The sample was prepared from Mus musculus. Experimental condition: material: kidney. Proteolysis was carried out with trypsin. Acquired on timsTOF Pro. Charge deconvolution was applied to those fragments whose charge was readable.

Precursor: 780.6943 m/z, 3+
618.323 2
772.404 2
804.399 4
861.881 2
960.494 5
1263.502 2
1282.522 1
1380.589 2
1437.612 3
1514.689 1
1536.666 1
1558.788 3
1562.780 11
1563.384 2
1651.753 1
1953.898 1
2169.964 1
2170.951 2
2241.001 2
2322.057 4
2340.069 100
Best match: no confident match
Measured neutral mass: 2339.061 Da